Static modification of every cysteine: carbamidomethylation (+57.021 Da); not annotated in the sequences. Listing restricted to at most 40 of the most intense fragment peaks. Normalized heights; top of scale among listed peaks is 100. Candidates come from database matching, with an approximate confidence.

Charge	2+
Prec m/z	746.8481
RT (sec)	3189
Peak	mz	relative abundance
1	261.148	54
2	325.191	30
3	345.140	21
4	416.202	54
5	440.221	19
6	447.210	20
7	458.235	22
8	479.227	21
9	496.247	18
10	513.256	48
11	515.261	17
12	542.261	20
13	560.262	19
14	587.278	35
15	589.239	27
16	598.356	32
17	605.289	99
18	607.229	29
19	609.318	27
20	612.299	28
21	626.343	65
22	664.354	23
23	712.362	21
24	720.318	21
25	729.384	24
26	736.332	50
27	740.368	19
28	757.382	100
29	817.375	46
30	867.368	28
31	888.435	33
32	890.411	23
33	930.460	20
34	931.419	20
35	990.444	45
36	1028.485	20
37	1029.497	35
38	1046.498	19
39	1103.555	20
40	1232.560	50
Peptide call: MGINPIMMSAGELE (near certain)
Modifications: none
Precursor error: +3.0 ppm
Explained intensity: 60%
Bonds covered: 7 of 13
Observed mass: 1491.682 Da
Cleavage: one end was not made by the enzyme
What each peak is: 261.148 y2, 325.191 int INP, 416.202 b4, 447.210 y4, 513.256 b5, 560.262 int PIMMS, 587.278 y6-H2O, 605.289 y6, 609.318 b6-NH3, 626.343 b6, 729.384 a7, 736.332 y7, 740.368 b7-NH3, 757.382 b7, 867.368 y8, 888.435 b8, 1028.485 b10-H2O, 1046.498 b10, 1232.560 b12

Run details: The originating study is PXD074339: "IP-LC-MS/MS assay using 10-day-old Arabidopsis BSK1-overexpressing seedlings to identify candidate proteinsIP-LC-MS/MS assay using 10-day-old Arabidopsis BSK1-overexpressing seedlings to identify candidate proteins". The material is from Arabidopsis thaliana. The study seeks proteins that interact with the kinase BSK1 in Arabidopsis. The sample: material: seedlings; time: 10 days; extract: anti-GFP immunoprecipitation. The peptides result from digestion with trypsin. Run on timsTOF Pro, fragmented with CID.